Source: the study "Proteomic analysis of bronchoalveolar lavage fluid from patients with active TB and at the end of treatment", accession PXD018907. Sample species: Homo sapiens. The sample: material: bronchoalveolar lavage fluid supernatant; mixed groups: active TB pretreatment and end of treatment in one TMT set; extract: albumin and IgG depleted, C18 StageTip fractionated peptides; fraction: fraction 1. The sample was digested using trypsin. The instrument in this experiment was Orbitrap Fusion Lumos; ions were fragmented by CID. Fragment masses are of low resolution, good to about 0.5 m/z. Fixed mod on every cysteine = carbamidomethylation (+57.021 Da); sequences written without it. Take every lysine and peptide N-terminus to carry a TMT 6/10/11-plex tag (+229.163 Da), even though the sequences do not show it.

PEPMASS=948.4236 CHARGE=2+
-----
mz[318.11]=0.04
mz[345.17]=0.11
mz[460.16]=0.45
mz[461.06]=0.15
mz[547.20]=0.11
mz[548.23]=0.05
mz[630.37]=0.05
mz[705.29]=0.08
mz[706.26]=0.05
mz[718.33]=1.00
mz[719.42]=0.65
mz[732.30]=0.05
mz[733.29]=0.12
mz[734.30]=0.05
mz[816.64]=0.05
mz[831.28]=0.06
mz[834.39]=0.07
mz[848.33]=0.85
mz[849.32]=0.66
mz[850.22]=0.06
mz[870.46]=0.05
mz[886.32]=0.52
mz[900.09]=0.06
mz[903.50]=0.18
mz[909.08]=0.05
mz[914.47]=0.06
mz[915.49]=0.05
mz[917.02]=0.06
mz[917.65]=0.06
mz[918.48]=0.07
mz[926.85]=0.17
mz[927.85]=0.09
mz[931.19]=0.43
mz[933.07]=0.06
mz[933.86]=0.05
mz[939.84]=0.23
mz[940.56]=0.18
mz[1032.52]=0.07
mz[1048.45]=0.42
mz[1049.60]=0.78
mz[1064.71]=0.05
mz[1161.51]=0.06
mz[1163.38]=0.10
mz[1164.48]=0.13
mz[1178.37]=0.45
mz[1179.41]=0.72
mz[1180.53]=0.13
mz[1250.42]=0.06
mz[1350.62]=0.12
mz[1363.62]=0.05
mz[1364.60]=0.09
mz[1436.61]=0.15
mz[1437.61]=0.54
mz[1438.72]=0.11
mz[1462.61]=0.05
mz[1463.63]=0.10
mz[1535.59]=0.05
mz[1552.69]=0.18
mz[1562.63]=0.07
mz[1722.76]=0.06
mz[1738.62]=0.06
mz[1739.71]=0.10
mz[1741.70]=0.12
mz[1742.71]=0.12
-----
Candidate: DDSWDTNDANVVCR
Probability: 0.99
Chemical formula: C74[13C]4H119N22[15N]O30S
Explained intensity: 37%
Cleavages seen: 8 of 13
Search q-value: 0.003
Protein: Scavenger receptor cysteine-rich domain-containing protein DMBT1 (DMBT1, Q9UGM3)
Order not shown by the fragments: T6-D8, A9-N10, V12-R14
Assigned peaks: 718.33: y6, 1048.45: y9, 1163.38: y10, 1436.61: y12, 345.17: b1, 460.16: b2, 547.20: b3, 733.29: b4, 848.33: b5, 1178.37: b8, 1363.62: b10, 1462.61: b11, 318.11: y2-NH3, 630.37: y5-NH3, 831.28: b5-NH3, 1161.51: b8-NH3, 705.29: a4, 461.06: b2 isotope, 548.23: b3 isotope, 734.30: b4 isotope